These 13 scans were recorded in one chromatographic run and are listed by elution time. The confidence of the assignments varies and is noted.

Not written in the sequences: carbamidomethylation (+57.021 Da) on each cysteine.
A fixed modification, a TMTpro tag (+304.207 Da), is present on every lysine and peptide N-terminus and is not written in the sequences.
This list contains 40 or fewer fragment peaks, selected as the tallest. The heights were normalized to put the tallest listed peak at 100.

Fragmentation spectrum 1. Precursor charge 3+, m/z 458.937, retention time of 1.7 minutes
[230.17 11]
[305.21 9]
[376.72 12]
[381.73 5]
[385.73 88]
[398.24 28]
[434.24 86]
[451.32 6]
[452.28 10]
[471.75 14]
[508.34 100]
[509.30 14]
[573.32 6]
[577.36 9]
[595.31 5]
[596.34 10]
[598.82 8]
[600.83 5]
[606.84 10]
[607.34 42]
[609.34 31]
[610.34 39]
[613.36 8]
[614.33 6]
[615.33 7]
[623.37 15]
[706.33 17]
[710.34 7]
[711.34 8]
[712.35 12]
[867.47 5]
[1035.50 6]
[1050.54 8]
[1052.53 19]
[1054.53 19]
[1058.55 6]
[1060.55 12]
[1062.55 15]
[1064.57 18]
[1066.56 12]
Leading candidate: FGSRN(deam)GK
Posterior probability: 0.99
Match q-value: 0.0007
Labelled peaks:
[230.17 11] n/a
[305.21 9] cleaved tag
[376.72 12] b4++
[381.73 5] y4-NH3++
[385.73 88] n/a
[398.24 28] n/a
[434.24 86] b5++
[451.32 6] y1
[452.28 10] b1
[471.75 14] n/a
[508.34 100] y2
[509.30 14] b2
[573.32 6] n/a
[577.36 9] n/a
[595.31 5] n/a
[596.34 10] b3
[598.82 8] n/a
[600.83 5] n/a
[606.84 10] n/a
[607.34 42] n/a
[609.34 31] n/a
[610.34 39] n/a
[613.36 8] n/a
[614.33 6] n/a
[615.33 7] n/a
[623.37 15] y3
[706.33 17] n/a
[710.34 7] n/a
[711.34 8] n/a
[712.35 12] n/a
[867.47 5] b5
[1035.50 6] n/a
[1050.54 8] n/a
[1052.53 19] n/a
[1054.53 19] n/a
[1058.55 6] n/a
[1060.55 12] n/a
[1062.55 15] n/a
[1064.57 18] n/a
[1066.56 12] n/a

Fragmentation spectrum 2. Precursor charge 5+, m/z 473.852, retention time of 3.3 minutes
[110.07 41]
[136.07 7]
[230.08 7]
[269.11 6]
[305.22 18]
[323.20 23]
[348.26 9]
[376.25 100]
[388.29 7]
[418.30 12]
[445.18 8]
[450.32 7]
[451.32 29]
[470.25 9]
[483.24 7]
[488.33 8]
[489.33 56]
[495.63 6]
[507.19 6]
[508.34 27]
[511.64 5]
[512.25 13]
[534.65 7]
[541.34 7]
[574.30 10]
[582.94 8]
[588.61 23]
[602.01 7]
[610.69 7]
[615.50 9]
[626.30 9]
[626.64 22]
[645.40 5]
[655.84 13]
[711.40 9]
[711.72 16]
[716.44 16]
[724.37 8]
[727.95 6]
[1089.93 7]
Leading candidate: ALLNN(deam)SHYYHMAHGK
Posterior probability: 0.55
Close rivals: ALLN(deam)NSHYYHMAHGK (0.40)
Positional isomers that this scan does not fully resolve.
Labelled peaks (top candidate):
[110.07 41] immonium H
[136.07 7] immonium Y
[230.08 7] internal-NN(deam)
[269.11 6] internal-HM
[305.22 18] cleaved tag
[323.20 23] y3++
[348.26 9] a1
[376.25 100] b1
[388.29 7] n/a
[418.30 12] n/a
[445.18 8] n/a
[450.32 7] n/a
[451.32 29] y1
[470.25 9] precursor-H2O^5
[483.24 7] y9+++
[488.33 8] n/a
[489.33 56] b2
[495.63 6] n/a
[507.19 6] n/a
[508.34 27] y2
[511.64 5] n/a
[512.25 13] y10+++
[534.65 7] n/a
[541.34 7] n/a
[574.30 10] y7++
[582.94 8] n/a
[588.61 23] y12+++
[602.01 7] n/a
[610.69 7] n/a
[615.50 9] n/a
[626.30 9] y13+++
[626.64 22] n/a
[645.40 5] y3
[655.84 13] y8++
[711.40 9] n/a
[711.72 16] n/a
[716.44 16] y4
[724.37 8] y9++
[727.95 6] n/a
[1089.93 7] n/a

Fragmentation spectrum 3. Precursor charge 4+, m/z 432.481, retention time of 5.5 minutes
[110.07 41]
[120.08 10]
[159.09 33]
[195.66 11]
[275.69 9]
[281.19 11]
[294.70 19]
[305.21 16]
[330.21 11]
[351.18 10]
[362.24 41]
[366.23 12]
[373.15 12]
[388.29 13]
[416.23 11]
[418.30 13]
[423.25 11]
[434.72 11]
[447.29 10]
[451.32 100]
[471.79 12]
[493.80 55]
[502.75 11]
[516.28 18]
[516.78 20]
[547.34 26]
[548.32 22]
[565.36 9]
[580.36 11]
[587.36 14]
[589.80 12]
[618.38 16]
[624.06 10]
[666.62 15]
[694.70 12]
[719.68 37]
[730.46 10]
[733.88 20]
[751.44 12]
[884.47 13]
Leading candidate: GWM(ox)DWAAHK via the M+1 peak
Posterior probability: 0.98
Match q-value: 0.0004
Labelled peaks:
[110.07 41] immonium H
[120.08 10] n/a
[159.09 33] immonium W
[195.66 11] n/a
[275.69 9] n/a
[281.19 11] n/a
[294.70 19] y2++
[305.21 16] cleaved tag
[330.21 11] y3++
[351.18 10] n/a
[362.24 41] b1
[366.23 12] n/a
[373.15 12] internal-DWA
[388.29 13] n/a
[416.23 11] precursor-CH4SO++++
[418.30 13] n/a
[423.25 11] n/a
[434.72 11] n/a
[447.29 10] n/a
[451.32 100] y1
[471.79 12] n/a
[493.80 55] n/a
[502.75 11] n/a
[516.28 18] y6++
[516.78 20] y6++ isotope
[547.34 26] n/a
[548.32 22] b2
[565.36 9] n/a
[580.36 11] n/a
[587.36 14] n/a
[589.80 12] y7++
[618.38 16] n/a
[624.06 10] n/a
[666.62 15] n/a
[694.70 12] n/a
[719.68 37] n/a
[730.46 10] y4
[733.88 20] n/a
[751.44 12] n/a
[884.47 13] n/a

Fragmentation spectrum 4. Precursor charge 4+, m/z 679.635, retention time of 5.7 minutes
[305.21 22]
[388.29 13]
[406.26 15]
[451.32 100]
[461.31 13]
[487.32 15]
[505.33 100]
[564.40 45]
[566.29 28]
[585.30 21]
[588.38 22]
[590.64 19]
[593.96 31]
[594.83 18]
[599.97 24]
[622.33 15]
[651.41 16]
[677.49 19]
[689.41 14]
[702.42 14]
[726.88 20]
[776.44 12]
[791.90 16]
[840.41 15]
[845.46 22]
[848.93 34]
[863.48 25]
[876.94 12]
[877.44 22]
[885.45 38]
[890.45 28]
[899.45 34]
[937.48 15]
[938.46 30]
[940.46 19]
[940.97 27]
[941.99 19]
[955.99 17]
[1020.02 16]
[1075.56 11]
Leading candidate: RPPGRPGGGGEMENTLQLIK
Posterior probability: 0.90
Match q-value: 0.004
Labelled peaks:
[305.21 22] cleaved tag
[388.29 13] n/a
[406.26 15] n/a
[451.32 100] y1
[461.31 13] b1
[487.32 15] n/a
[505.33 100] n/a
[564.40 45] y2
[566.29 28] b14+++
[585.30 21] n/a
[588.38 22] n/a
[590.64 19] n/a
[593.96 31] n/a
[594.83 18] n/a
[599.97 24] b15+++
[622.33 15] n/a
[651.41 16] n/a
[677.49 19] y3
[689.41 14] n/a
[702.42 14] n/a
[726.88 20] n/a
[776.44 12] n/a
[791.90 16] b13++
[840.41 15] b14-NH3++
[845.46 22] n/a
[848.93 34] b14++
[863.48 25] n/a
[876.94 12] n/a
[877.44 22] n/a
[885.45 38] n/a
[890.45 28] b15-H2O++
[899.45 34] b15++
[937.48 15] n/a
[938.46 30] n/a
[940.46 19] n/a
[940.97 27] n/a
[941.99 19] n/a
[955.99 17] b16++
[1020.02 16] b17++
[1075.56 11] n/a

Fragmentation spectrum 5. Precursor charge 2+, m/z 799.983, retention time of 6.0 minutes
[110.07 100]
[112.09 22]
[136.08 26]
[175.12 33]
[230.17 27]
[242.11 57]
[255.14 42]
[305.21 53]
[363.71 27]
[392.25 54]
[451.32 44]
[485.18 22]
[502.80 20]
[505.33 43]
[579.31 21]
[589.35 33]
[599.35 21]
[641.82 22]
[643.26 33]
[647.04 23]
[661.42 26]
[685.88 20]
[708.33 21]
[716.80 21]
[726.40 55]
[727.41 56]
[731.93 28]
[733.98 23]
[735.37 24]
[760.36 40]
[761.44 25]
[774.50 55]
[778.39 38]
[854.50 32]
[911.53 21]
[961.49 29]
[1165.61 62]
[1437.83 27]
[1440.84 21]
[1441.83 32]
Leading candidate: SIVGLSGTEK
Posterior probability: 0.99
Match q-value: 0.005
Labelled peaks:
[110.07 100] n/a
[112.09 22] n/a
[136.08 26] n/a
[175.12 33] n/a
[230.17 27] n/a
[242.11 57] n/a
[255.14 42] n/a
[305.21 53] cleaved tag
[363.71 27] n/a
[392.25 54] b1
[451.32 44] y1
[485.18 22] n/a
[502.80 20] n/a
[505.33 43] b2
[579.31 21] n/a
[589.35 33] n/a
[599.35 21] n/a
[641.82 22] n/a
[643.26 33] n/a
[647.04 23] n/a
[661.42 26] b4
[685.88 20] n/a
[708.33 21] n/a
[716.80 21] n/a
[726.40 55] n/a
[727.41 56] n/a
[731.93 28] n/a
[733.98 23] n/a
[735.37 24] n/a
[760.36 40] n/a
[761.44 25] n/a
[774.50 55] b5
[778.39 38] n/a
[854.50 32] n/a
[911.53 21] n/a
[961.49 29] n/a
[1165.61 62] n/a
[1437.83 27] n/a
[1440.84 21] n/a
[1441.83 32] n/a

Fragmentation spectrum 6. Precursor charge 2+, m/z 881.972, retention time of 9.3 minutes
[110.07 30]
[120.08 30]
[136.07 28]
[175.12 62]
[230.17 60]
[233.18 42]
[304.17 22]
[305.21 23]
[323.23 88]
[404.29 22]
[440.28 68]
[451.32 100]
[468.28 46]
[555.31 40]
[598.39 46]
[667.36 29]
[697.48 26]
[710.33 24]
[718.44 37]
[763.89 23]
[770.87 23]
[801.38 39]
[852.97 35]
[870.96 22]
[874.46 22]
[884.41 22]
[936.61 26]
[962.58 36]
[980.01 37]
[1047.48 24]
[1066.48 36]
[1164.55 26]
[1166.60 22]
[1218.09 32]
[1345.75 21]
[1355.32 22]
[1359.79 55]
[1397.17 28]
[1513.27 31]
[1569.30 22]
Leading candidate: YSMDTYVFK via the M+1 peak
Posterior probability: 0.99
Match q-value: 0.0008
Labelled peaks:
[110.07 30] n/a
[120.08 30] immonium F
[136.07 28] immonium Y
[175.12 62] n/a
[230.17 60] n/a
[233.18 42] n/a
[304.17 22] n/a
[305.21 23] cleaved tag
[323.23 88] n/a
[404.29 22] n/a
[440.28 68] a1
[451.32 100] y1
[468.28 46] b1
[555.31 40] b2
[598.39 46] y2
[667.36 29] n/a
[697.48 26] n/a
[710.33 24] n/a
[718.44 37] n/a
[763.89 23] n/a
[770.87 23] n/a
[801.38 39] b4
[852.97 35] n/a
[870.96 22] n/a
[874.46 22] n/a
[884.41 22] b5-H2O
[936.61 26] n/a
[962.58 36] n/a
[980.01 37] n/a
[1047.48 24] b6-H2O
[1066.48 36] n/a
[1164.55 26] b7
[1166.60 22] n/a
[1218.09 32] n/a
[1345.75 21] n/a
[1355.32 22] n/a
[1359.79 55] n/a
[1397.17 28] n/a
[1513.27 31] n/a
[1569.30 22] n/a

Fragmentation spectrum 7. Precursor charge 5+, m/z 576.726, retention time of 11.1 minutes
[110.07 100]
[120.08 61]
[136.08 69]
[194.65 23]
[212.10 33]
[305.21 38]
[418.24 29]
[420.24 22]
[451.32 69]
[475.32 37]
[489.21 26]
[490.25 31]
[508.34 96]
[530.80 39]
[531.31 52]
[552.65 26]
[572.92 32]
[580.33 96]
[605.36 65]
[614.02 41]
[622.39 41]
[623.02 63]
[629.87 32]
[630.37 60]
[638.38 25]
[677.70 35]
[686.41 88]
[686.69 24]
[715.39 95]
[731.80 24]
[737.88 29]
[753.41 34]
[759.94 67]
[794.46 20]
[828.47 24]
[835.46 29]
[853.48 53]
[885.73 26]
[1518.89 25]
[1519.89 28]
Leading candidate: RDLEIEVVLFHPNYNINGK via the M+1 peak
Posterior probability: 0.98
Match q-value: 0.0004
Labelled peaks:
[110.07 100] immonium H
[120.08 61] immonium F
[136.08 69] immonium Y
[194.65 23] n/a
[212.10 33] internal-PN
[305.21 38] cleaved tag
[418.24 29] n/a
[420.24 22] n/a
[451.32 69] y1
[475.32 37] n/a
[489.21 26] internal-PNYN
[490.25 31] n/a
[508.34 96] y2
[530.80 39] b6++
[531.31 52] n/a
[552.65 26] b11+++
[572.92 32] precursor-H2O^5
[580.33 96] b7++
[605.36 65] y3-NH3
[614.02 41] n/a
[622.39 41] y3
[623.02 63] b13+++
[629.87 32] b8++
[630.37 60] b8++ isotope
[638.38 25] n/a
[677.70 35] n/a
[686.41 88] b9++
[686.69 24] n/a
[715.39 95] b15+++
[731.80 24] n/a
[737.88 29] n/a
[753.41 34] n/a
[759.94 67] b10++
[794.46 20] n/a
[828.47 24] b11++
[835.46 29] n/a
[853.48 53] n/a
[885.73 26] n/a
[1518.89 25] b10
[1519.89 28] b10 isotope

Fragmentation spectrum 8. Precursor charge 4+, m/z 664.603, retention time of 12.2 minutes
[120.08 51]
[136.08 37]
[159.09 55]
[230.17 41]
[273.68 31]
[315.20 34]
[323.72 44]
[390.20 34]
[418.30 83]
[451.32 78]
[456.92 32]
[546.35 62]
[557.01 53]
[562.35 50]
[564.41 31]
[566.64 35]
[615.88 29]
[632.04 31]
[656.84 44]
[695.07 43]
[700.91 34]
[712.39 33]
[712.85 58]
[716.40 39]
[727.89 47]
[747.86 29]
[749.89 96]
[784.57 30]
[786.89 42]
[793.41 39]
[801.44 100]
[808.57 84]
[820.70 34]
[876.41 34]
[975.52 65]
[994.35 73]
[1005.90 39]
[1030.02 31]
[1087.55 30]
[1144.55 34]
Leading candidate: IQTQMDVVNAFQSGSSIQGALR via the M+1 peak
Posterior probability: 0.40
Labelled peaks:
[120.08 51] immonium F
[136.08 37] n/a
[159.09 55] n/a
[230.17 41] n/a
[273.68 31] n/a
[315.20 34] n/a
[323.72 44] n/a
[390.20 34] n/a
[418.30 83] b1
[451.32 78] n/a
[456.92 32] n/a
[546.35 62] b2
[557.01 53] n/a
[562.35 50] n/a
[564.41 31] n/a
[566.64 35] n/a
[615.88 29] n/a
[632.04 31] n/a
[656.84 44] n/a
[695.07 43] n/a
[700.91 34] n/a
[712.39 33] n/a
[712.85 58] n/a
[716.40 39] n/a
[727.89 47] n/a
[747.86 29] n/a
[749.89 96] n/a
[784.57 30] n/a
[786.89 42] n/a
[793.41 39] n/a
[801.44 100] n/a
[808.57 84] n/a
[820.70 34] n/a
[876.41 34] n/a
[975.52 65] y10
[994.35 73] n/a
[1005.90 39] n/a
[1030.02 31] n/a
[1087.55 30] n/a
[1144.55 34] n/a

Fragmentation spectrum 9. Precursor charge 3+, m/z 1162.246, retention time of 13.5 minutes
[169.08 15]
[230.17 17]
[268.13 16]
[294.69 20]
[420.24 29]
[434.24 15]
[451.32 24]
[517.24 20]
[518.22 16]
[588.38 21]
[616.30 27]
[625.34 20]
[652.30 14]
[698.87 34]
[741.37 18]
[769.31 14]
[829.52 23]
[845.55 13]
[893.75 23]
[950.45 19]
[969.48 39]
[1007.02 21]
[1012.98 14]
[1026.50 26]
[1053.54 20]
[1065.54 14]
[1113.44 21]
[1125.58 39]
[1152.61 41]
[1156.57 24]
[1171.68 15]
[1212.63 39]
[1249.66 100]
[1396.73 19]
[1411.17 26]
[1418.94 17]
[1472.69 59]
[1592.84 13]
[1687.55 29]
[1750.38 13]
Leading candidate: DFSSVEGVSMEPGTFNVFPCYQLHK via the M+1 peak
Posterior probability: 0.95
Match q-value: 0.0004
Labelled peaks:
[169.08 15] n/a
[230.17 17] n/a
[268.13 16] n/a
[294.69 20] y2++
[420.24 29] b1
[434.24 15] n/a
[451.32 24] y1
[517.24 20] internal-PGTFN
[518.22 16] n/a
[588.38 21] y2
[616.30 27] internal-PGTFNV
[625.34 20] y7++
[652.30 14] n/a
[698.87 34] y8++
[741.37 18] b4
[769.31 14] n/a
[829.52 23] y4
[845.55 13] n/a
[893.75 23] n/a
[950.45 19] n/a
[969.48 39] b6
[1007.02 21] n/a
[1012.98 14] n/a
[1026.50 26] b7
[1053.54 20] n/a
[1065.54 14] n/a
[1113.44 21] n/a
[1125.58 39] b8
[1152.61 41] y6
[1156.57 24] n/a
[1171.68 15] n/a
[1212.63 39] b9
[1249.66 100] y7
[1396.73 19] y8
[1411.17 26] n/a
[1418.94 17] n/a
[1472.69 59] b11
[1592.84 13] y10-NH3
[1687.55 29] n/a
[1750.38 13] n/a

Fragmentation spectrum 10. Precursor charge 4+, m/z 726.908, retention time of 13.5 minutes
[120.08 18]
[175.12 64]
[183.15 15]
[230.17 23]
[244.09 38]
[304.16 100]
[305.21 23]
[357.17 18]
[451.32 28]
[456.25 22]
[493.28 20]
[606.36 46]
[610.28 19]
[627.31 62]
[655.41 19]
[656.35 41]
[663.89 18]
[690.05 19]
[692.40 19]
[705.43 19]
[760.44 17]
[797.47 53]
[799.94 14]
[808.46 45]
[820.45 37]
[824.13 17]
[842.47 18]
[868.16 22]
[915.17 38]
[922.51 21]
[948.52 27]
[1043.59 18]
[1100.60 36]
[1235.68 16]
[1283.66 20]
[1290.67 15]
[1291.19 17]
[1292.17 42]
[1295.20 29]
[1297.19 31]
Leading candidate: MGLVDQLVEPLGPGLKPPEER + a sodium ion in place of a proton (+21.982 Da) (site open)
Posterior probability: 0.90
Labelled peaks:
[120.08 18] n/a
[175.12 64] y1
[183.15 15] n/a
[230.17 23] n/a
[244.09 38] internal-DQ
[304.16 100] y2
[305.21 23] cleaved tag
[357.17 18] internal-DQL
[451.32 28] n/a
[456.25 22] n/a
[493.28 20] b2
[606.36 46] b3
[610.28 19] y5-NH3
[627.31 62] y5
[655.41 19] n/a
[656.35 41] n/a
[663.89 18] y9++
[690.05 19] n/a
[692.40 19] y10++
[705.43 19] b4
[760.44 17] n/a
[797.47 53] y12++
[799.94 14] n/a
[808.46 45] n/a
[820.45 37] b5
[824.13 17] n/a
[842.47 18] n/a
[868.16 22] n/a
[915.17 38] n/a
[922.51 21] y14++
[948.52 27] b6
[1043.59 18] b7-H2O
[1100.60 36] y17++
[1235.68 16] n/a
[1283.66 20] n/a
[1290.67 15] n/a
[1291.19 17] n/a
[1292.17 42] n/a
[1295.20 29] n/a
[1297.19 31] n/a

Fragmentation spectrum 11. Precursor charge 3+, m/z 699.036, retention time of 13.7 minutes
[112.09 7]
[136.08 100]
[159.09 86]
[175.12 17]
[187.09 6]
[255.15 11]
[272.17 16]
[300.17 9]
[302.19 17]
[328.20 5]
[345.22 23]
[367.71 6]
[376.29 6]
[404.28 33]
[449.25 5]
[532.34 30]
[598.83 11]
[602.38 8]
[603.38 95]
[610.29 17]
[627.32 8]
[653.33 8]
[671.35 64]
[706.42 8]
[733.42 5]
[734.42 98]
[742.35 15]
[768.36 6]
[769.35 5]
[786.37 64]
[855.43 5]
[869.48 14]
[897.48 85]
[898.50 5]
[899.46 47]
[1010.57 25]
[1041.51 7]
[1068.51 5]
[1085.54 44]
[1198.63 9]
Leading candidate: VQAMYIWIDGT(-h2o)GEGLR
Posterior probability: 0.65
Close rivals: VQAMYIWIDGTGE(-h2o)GLR (0.20)
Positional isomers that this scan does not fully resolve.
Labelled peaks (top candidate):
[112.09 7] immonium R-NH3
[136.08 100] immonium Y
[159.09 86] immonium W
[175.12 17] y1
[187.09 6] n/a
[255.15 11] n/a
[272.17 16] internal-IW-CO
[300.17 9] internal-IW
[302.19 17] n/a
[328.20 5] y3-NH3
[345.22 23] y3
[367.71 6] n/a
[376.29 6] a1
[404.28 33] b1
[449.25 5] n/a
[532.34 30] b2
[598.83 11] n/a
[602.38 8] n/a
[603.38 95] b3
[610.29 17] n/a
[627.32 8] n/a
[653.33 8] y7-H2O
[671.35 64] y7
[706.42 8] a4
[733.42 5] n/a
[734.42 98] b4
[742.35 15] n/a
[768.36 6] y8-H2O
[769.35 5] y8-NH3
[786.37 64] y8
[855.43 5] n/a
[869.48 14] a5
[897.48 85] b5
[898.50 5] n/a
[899.46 47] y9
[1010.57 25] b6
[1041.51 7] n/a
[1068.51 5] y10-NH3
[1085.54 44] y10
[1198.63 9] y11

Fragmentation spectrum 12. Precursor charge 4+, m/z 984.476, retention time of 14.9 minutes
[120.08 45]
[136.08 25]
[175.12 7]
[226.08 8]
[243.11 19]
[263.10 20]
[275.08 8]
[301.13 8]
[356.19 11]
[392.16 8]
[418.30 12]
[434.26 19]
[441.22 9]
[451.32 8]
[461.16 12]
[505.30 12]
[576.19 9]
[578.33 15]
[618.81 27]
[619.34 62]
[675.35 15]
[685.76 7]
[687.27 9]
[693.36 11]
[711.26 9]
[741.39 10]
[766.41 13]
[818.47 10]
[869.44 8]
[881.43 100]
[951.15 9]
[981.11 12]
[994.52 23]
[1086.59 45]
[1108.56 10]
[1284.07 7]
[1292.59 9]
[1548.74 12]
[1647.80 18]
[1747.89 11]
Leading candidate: EANFDINQLYDCNWVVVNCSTPGNFFHVLR via the M+2 peak
Posterior probability: 0.90
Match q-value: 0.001
Labelled peaks:
[120.08 45] immonium F
[136.08 25] immonium Y
[175.12 7] y1
[226.08 8] n/a
[243.11 19] internal-NQ
[263.10 20] internal-FD
[275.08 8] internal-CN
[301.13 8] internal-NW
[356.19 11] internal-INQ
[392.16 8] n/a
[418.30 12] n/a
[434.26 19] b1
[441.22 9] n/a
[451.32 8] n/a
[461.16 12] internal-CNW
[505.30 12] b2
[576.19 9] internal-DCNW
[578.33 15] n/a
[618.81 27] n/a
[619.34 62] b3
[675.35 15] n/a
[685.76 7] n/a
[687.27 9] n/a
[693.36 11] n/a
[711.26 9] n/a
[741.39 10] n/a
[766.41 13] b4
[818.47 10] y6
[869.44 8] n/a
[881.43 100] b5
[951.15 9] n/a
[981.11 12] n/a
[994.52 23] b6
[1086.59 45] y9
[1108.56 10] b7
[1284.07 7] y21-NH3++
[1292.59 9] y21++
[1548.74 12] y13
[1647.80 18] y14
[1747.89 11] n/a

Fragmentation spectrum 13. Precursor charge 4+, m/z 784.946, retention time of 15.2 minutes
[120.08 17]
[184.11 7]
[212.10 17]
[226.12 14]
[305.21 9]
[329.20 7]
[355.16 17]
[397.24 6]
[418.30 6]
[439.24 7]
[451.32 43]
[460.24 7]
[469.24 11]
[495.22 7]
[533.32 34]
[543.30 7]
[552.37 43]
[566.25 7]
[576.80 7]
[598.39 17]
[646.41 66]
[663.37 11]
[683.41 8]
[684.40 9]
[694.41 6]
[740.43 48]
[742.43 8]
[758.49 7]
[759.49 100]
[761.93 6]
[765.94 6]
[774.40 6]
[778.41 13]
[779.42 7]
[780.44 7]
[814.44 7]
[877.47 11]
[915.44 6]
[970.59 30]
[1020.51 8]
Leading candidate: IDIIPNPQ(deam)ERTLTLVDTGIGMTK via the M+2 peak
Posterior probability: 0.85
Labelled peaks:
[120.08 17] n/a
[184.11 7] internal-PN-CO
[212.10 17] internal-PN
[226.12 14] n/a
[305.21 9] cleaved tag
[329.20 7] n/a
[355.16 17] n/a
[397.24 6] n/a
[418.30 6] b1
[439.24 7] n/a
[451.32 43] y1
[460.24 7] n/a
[469.24 11] n/a
[495.22 7] n/a
[533.32 34] b2
[543.30 7] n/a
[552.37 43] y2
[566.25 7] n/a
[576.80 7] n/a
[598.39 17] n/a
[646.41 66] b3
[663.37 11] n/a
[683.41 8] y3
[684.40 9] y3 isotope
[694.41 6] n/a
[740.43 48] y4
[742.43 8] n/a
[758.49 7] n/a
[759.49 100] b4
[761.93 6] n/a
[765.94 6] n/a
[774.40 6] n/a
[778.41 13] n/a
[779.42 7] n/a
[780.44 7] n/a
[814.44 7] n/a
[877.47 11] n/a
[915.44 6] n/a
[970.59 30] b6
[1020.51 8] n/a

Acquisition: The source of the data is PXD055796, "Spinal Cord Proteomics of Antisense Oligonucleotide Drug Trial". The biological material was derived from Homo sapiens. Peptides were produced with trypsin as the protease. Tandem mass spectra were obtained on Orbitrap Astral by means of HCD fragmentation.